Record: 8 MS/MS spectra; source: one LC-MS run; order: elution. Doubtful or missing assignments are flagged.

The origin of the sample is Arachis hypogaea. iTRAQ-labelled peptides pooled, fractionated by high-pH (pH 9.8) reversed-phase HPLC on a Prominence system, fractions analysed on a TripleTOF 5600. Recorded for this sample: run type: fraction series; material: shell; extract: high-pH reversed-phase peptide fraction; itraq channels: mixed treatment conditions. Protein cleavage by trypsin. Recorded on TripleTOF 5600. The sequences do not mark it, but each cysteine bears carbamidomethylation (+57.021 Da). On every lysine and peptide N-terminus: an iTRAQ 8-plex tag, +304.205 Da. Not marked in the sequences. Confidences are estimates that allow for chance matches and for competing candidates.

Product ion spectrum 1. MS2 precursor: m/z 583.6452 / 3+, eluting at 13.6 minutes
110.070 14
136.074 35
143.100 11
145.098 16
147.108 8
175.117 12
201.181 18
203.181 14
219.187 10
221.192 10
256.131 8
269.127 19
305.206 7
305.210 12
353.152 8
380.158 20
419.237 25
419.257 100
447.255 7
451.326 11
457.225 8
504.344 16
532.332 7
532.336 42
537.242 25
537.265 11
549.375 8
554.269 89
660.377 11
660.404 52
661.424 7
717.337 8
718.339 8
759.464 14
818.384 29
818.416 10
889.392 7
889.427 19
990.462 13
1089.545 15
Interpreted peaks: y1 +R = 175.117; y5 = 554.269; y6 +Y = 717.337; y7 +T = 818.384; y8 +A = 889.427; y9 +T = 990.462; y10 +V = 1089.545; b1 +N = 419.257; b2 +L = 532.336; b3 +Q = 660.404; b4 +V = 759.464; y5-NH3 = 537.242; y5-NH3(2+) = 269.127; a2 = 504.344; int. PD[Dehydrated]GQ = 380.158; Y immonium = 136.074
Sequence: NLQVTATYPD[Dehydrated]GQR
Conf.: 0.85
Modified residues: dehydration on D10; Theoretical neutral mass: 1747.9160 Da; Precursor mass error: -1.3 ppm; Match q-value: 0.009

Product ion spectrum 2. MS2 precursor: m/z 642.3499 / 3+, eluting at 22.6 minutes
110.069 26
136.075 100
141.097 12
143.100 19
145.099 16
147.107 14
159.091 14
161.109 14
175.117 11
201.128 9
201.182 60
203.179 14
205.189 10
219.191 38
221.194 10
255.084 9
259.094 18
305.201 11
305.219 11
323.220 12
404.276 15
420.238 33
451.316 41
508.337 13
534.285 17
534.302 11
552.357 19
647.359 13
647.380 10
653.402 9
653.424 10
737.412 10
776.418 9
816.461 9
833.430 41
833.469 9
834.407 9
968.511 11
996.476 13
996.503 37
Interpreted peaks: y1 +K = 451.316; y2 +T = 552.357; y3 +T = 653.424; y4 +Y = 816.461; b1 +N[Deamidated] = 420.238; b2 +N = 534.285; b3 +L = 647.359; b4 +E = 776.418; b5 +G = 833.430; b6 +Y = 996.503; Y immonium = 136.075
Sequence: N[Deamidated]NLEGYIYTTK
Conf.: 0.98
Modified residues: deamidation on N1; Theoretical neutral mass: 1924.0403 Da; Precursor mass error: -6.5 ppm; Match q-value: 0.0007

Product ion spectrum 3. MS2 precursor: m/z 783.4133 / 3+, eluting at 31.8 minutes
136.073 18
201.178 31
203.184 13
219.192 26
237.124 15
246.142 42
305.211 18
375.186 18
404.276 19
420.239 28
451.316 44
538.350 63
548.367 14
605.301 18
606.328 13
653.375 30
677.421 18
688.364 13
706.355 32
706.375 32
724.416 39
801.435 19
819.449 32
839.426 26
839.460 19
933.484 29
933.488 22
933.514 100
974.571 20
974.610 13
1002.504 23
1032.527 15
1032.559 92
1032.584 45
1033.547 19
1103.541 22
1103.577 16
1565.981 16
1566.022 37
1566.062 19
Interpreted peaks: y1 +K = 451.316; y2 +S = 538.350; y3 +N[Deamidated] = 653.375; y4 +A = 724.416; y5 +D = 839.426; y6 +Y = 1002.504; y7 +T = 1103.541; b1 +D = 420.239; b4 +GQT = 706.375; b5 +L = 819.449; b6 +N = 933.488; b7 +V = 1032.559; b4-H2O = 688.364; b5-H2O = 801.435; intact tag = 305.211
Sequence: DGQTLNVLVTYDAN[Deamidated]SK at M+1
Conf.: 0.85
Modified residues: deamidation on N14; Theoretical neutral mass: 2346.2528 Da

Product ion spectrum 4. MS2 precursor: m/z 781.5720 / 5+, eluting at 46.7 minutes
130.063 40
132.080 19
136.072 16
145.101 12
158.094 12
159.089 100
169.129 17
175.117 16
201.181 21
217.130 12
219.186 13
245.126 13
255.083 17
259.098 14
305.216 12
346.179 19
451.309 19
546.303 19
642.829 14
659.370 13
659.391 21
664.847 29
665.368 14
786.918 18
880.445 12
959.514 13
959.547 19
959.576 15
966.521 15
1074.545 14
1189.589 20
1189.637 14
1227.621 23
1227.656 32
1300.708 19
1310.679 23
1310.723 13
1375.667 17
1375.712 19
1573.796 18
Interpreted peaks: y1 +R = 175.117; y3 +GN = 346.179; y5 +TV = 546.303; y6 +L = 659.391; y9 +NSV = 959.514; y10 +N[Deamidated] = 1074.545; y11 +N[Deamidated] = 1189.589; y12 +W = 1375.667; b6 = 966.521; b8 +FN = 1227.656; b9(2+) +T = 664.847; b11(2+) +PF = 786.918; y1-NH3 = 158.094; b9-H2O = 1310.679; W immonium = 159.089; intact tag = 305.216
Sequence: YRPSSAFNTPFWTTNSGNPVWN[Deamidated]N[Deamidated]NSVLTVGNR
Conf.: 0.75
Other possibilities: YRPSSAFNTPFWTTNSGNPVWN[Deamidated]NN[Deamidated]SVLTVGNR [0.10]
Localization is not certain.

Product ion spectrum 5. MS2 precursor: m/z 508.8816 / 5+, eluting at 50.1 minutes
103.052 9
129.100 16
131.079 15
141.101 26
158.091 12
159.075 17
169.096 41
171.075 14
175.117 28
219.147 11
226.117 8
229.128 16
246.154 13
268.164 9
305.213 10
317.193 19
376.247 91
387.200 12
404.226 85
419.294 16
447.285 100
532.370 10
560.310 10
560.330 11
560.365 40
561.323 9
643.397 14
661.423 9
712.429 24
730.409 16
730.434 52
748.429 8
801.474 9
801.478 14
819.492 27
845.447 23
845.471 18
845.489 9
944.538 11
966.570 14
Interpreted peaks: y1 +R = 175.117; y2 +A = 246.154; y3 +A = 317.193; y4 +S = 404.226; y6 +GV = 560.310; y8 +GL = 730.409; y9 +N[Deamidated] = 845.447; b1 +A = 376.247; b2 +A = 447.285; b3 +L = 560.365; b4 +T = 661.423; b6 +SA = 819.492; b7 +F = 966.570; y1-NH3 = 158.091; y2-NH3 = 229.128; y4-NH3 = 387.200; b4-H2O = 643.397; b5-H2O = 730.434; b6-H2O = 801.478; a2 = 419.294; a3 = 532.370; int. SA-CO = 131.079; int. PA-CO = 141.101; int. SA = 159.075; int. PA = 169.096; int. PAV = 268.164; intact tag = 305.213
Sequence: AALTSAFVTDFPAVN[Deamidated]GLGVSAAR
Conf.: 0.85
Modified residues: deamidation on N15; Theoretical neutral mass: 2539.3589 Da; Precursor mass error: +5.0 ppm

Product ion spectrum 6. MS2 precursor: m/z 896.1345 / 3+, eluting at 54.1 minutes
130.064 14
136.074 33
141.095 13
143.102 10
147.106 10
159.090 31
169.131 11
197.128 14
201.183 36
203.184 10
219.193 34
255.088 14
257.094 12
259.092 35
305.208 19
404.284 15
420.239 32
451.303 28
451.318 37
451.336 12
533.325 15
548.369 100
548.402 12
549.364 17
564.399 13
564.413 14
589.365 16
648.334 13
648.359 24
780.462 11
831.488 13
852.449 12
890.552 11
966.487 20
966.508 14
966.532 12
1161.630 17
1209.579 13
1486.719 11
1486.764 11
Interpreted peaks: y1 +K = 451.318; y2 +P = 548.369; y5 +WGV = 890.552; b1 +D = 420.239; b2 +L = 533.325; b3 +D = 648.359; b5 +GF = 852.449; b6 +N = 966.487; b8 +WG = 1209.579; b10 +YN = 1486.719; int. PV = 197.128; Y immonium = 136.074; W immonium = 159.090
Sequence: DLDGFNWGYNPVLWGVPK at M+1
Conf.: 0.85
Other possibilities: DLDGFNWGYN[Deamidated]PVLWGVPK [0.10]
The extra dalton could be deamidation or an isotope peak.
Modified residues: only the fixed ones; Theoretical neutral mass: 2684.4212 Da; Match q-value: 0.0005

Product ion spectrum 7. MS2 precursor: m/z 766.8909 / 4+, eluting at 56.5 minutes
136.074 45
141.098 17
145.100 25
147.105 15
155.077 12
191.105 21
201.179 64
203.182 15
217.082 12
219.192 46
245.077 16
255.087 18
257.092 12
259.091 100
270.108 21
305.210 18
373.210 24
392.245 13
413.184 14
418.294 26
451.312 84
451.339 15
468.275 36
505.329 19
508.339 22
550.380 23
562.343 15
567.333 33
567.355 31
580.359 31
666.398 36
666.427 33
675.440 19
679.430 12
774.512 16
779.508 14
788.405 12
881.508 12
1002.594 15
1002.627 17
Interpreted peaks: y1 +K = 451.312; y2 +E = 580.359; y3 +V = 679.430; b1 +Y = 468.275; b2 +V = 567.355; b4 +VI = 779.508; y2-H2O = 562.343; Y immonium = 136.074; intact tag = 305.210
Sequence: YVVIDEADQMLQVGFQEDVEK at M+1
Conf.: 0.35
Other possibilities: YVVLDEADQMLQVGFQEDVEK at M+1 [0.35]
I/L variants: identical fragment masses.

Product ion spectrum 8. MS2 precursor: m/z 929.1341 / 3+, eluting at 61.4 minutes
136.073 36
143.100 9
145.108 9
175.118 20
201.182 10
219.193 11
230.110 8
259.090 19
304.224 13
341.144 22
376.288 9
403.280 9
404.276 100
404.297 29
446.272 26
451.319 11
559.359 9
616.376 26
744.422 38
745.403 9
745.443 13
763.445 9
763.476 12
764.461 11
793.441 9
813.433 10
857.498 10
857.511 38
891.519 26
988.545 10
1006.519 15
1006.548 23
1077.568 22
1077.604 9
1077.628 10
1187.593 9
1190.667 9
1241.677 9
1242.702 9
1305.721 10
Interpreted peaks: y1 +R = 175.118; y4 +GTL = 446.272; y5 +I = 559.359; y6 +G = 616.376; y7 +F = 763.445; y8 +Q = 891.519; y9 +D = 1006.519; y10 +A = 1077.568; y11 +L = 1190.667; b1 +V = 404.276; b4 +PN[Deamidated]Q = 744.422; b5 +L = 857.498; y7-H2O = 745.443; a1 = 376.288; int. PN[Deamidated]Q = 341.144; Y immonium = 136.073
Sequence: VPN[Deamidated]QLYLTMDDLADQFGIGTLR
Conf.: 0.50
Other possibilities: VPNQ[Deamidated]LYLTMDDLADQFGIGTLR [0.45]
Localization is not certain.